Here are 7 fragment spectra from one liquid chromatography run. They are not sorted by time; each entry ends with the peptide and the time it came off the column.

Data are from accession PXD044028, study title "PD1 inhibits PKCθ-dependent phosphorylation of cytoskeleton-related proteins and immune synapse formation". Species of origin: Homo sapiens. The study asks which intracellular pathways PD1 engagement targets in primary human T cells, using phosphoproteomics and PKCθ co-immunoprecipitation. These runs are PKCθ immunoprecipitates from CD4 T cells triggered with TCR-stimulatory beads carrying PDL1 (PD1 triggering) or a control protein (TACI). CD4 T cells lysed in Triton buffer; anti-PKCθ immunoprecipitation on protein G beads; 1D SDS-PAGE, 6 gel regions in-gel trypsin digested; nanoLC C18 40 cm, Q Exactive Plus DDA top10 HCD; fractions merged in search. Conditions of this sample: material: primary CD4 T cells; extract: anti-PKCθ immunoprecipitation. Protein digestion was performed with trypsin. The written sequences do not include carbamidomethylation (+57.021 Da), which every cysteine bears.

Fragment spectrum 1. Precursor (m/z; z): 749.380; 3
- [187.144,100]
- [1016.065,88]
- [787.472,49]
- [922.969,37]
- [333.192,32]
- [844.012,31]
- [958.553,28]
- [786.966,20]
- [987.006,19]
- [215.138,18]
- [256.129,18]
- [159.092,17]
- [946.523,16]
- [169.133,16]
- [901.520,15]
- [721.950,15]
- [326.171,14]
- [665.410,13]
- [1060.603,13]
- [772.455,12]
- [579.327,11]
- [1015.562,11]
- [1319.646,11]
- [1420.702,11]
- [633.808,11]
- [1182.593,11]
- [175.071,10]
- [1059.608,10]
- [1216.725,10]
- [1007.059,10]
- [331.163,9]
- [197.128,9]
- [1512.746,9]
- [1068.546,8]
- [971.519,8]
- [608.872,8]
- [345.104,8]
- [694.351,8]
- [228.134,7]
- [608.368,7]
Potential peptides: {"SSVGAPVEVTHNFQVDFVWK": "secure, 99%"}
Explained peaks: y2 = 333.19; y4 = 579.33; y5 = 694.35; y8 = 1068.55; y9 = 1182.59; y10 = 1319.65; y11 = 1420.70; y15++ = 922.97; y17++ = 987.01; b2 = 175.07; b4 = 331.16; b3-H2O = 256.13; int VGA = 228.13; int PVE = 326.17; immonium W = 159.09
RT: 46.8 min

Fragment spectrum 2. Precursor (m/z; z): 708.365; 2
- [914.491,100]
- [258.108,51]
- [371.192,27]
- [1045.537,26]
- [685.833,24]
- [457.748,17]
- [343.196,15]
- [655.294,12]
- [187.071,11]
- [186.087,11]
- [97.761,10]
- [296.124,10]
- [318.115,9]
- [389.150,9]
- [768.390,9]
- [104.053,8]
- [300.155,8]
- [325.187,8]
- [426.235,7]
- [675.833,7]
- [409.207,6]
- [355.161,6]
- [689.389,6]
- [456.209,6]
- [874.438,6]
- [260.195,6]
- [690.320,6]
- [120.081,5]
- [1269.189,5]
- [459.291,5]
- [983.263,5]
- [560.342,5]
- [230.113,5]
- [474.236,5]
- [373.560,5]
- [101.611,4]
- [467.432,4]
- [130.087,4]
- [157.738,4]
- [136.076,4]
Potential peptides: {"ADALMPQETQALK": "secure, 99%"}
Explained peaks: y2 = 260.20; y4 = 459.29; y5 = 560.34; y6 = 689.39; y8 = 914.49; y8++ = 457.75; y9 = 1045.54; b2 = 187.07; b3 = 258.11; b4 = 371.19; y1-NH3 = 130.09; a3 = 230.11; a4 = 343.20; int DAL = 300.16; int PQE = 355.16; int PQET = 456.21; immonium M = 104.05
RT: 37.8 min

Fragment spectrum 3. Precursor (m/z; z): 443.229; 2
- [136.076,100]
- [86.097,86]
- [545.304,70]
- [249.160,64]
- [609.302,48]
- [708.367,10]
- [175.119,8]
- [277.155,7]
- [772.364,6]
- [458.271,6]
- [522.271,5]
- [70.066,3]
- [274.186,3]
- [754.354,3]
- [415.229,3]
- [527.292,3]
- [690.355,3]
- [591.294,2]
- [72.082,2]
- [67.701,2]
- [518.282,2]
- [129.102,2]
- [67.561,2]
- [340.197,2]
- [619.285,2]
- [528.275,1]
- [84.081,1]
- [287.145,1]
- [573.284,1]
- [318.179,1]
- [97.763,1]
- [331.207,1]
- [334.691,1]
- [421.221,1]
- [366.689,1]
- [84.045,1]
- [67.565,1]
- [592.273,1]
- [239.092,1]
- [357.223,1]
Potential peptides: {"LYSTM(+15.99)VR": "secure, 99%"}
Explained peaks: y1 = 175.12; y2 = 274.19; y3 = 421.22; y4 = 522.27; y5 = 609.30; y6 = 772.36; b2 = 277.16; y3-CH4SO = 357.22; y4-CH4SO = 458.27; y5-CH4SO = 545.30; y5-H2O = 591.29; y5-NH3 = 592.27; y6-CH4SO = 708.37; y6-H2O = 754.35; a2 = 249.16; immonium V = 72.08; immonium L/I = 86.10; immonium Y = 136.08
RT: 30.1 min

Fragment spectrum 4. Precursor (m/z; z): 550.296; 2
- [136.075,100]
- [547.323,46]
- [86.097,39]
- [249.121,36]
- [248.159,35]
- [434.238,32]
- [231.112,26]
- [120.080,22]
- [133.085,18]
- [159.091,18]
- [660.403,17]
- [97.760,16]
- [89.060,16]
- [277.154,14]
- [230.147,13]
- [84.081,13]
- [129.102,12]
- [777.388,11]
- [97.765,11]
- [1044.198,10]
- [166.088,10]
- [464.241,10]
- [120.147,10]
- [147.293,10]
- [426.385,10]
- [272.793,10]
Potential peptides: {"EFYILWTK": "secure, 99%"}
Explained peaks: y2 = 248.16; y3 = 434.24; y4 = 547.32; y5 = 660.40; y1-H2O = 129.10; y2-H2O = 230.15; a2 = 249.12; int YI = 277.15; immonium K-NH3 = 84.08; immonium L/I = 86.10; immonium F = 120.08; immonium Y = 136.08; immonium W = 159.09
RT: 48.4 min

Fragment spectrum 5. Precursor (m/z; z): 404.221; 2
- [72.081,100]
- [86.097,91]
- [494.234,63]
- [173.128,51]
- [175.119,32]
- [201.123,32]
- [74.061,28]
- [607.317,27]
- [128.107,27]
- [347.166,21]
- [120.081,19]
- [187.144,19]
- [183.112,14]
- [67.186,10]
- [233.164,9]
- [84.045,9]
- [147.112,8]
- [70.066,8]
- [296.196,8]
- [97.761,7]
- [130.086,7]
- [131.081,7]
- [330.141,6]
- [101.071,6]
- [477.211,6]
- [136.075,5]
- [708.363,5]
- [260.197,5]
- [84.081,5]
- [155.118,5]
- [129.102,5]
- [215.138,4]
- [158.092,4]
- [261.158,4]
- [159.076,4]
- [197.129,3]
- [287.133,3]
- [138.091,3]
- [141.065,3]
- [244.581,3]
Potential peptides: {"VTIFGDR": "secure, 99%"}
Explained peaks: y1 = 175.12; y3 = 347.17; y4 = 494.23; y5 = 607.32; y6 = 708.36; b2 = 201.12; y1-NH3 = 158.09; y3-NH3 = 330.14; y4-NH3 = 477.21; b2-H2O = 183.11; b3-H2O = 296.20; a2 = 173.13; int TI-CO = 187.14; int TI-H2O = 197.13; int TI = 215.14; int IF-CO = 233.16; int IF = 261.16; immonium V = 72.08; immonium T = 74.06; immonium L/I = 86.10; immonium F = 120.08
RT: 37.8 min

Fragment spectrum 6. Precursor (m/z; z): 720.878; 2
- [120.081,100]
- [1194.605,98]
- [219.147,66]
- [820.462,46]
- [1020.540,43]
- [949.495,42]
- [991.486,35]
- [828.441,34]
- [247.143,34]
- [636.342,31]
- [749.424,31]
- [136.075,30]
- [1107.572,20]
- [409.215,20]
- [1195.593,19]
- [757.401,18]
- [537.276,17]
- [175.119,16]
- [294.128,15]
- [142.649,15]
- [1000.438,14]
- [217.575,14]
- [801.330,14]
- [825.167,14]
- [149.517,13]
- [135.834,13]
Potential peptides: {"VFSSAEALVQSFR": "secure, 99%"}
Explained peaks: y1 = 175.12; y3 = 409.22; y4 = 537.28; y5 = 636.34; y6 = 749.42; y7 = 820.46; y8 = 949.50; y9 = 1020.54; y10 = 1107.57; y11 = 1194.61; b2 = 247.14; a2 = 219.15; immonium F = 120.08
RT: 47.0 min

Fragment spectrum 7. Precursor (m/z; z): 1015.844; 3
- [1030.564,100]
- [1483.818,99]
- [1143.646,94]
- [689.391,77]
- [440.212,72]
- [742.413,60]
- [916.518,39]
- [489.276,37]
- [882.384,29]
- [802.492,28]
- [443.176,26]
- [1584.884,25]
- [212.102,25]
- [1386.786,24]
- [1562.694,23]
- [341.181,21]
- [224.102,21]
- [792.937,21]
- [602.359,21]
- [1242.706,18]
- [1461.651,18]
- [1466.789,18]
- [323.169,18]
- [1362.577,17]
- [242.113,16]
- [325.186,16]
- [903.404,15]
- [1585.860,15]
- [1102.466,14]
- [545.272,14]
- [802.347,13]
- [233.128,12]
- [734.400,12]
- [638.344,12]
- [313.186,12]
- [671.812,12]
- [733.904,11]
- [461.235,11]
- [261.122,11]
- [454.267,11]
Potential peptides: {"GYPNIDPETDPYVTPGSVINNLSINTVR": "secure, 99%"}
Explained peaks: y4 = 489.28; y5 = 602.36; y6 = 689.39; y8 = 916.52; y9 = 1030.56; y10 = 1143.65; y11 = 1242.71; y14 = 1483.82; y14++ = 742.41; y15 = 1584.88; y15++ = 792.94; b5 = 545.27; b10 = 1102.47; b12 = 1362.58; b13 = 1461.65; b14 = 1562.69; y14-NH3 = 1466.79; y14-NH3++ = 733.90; int PN = 212.10; int PGS-H2O = 224.10; int YP-CO = 233.13; int PGS = 242.11; int YP = 261.12; int PNI = 325.19; int PGSV = 341.18; int PNID = 440.21; int DPET = 443.18; int PGSVI = 454.27; int PYVT = 461.24; y14-NH3++ isotope = 734.40
RT: 49.3 min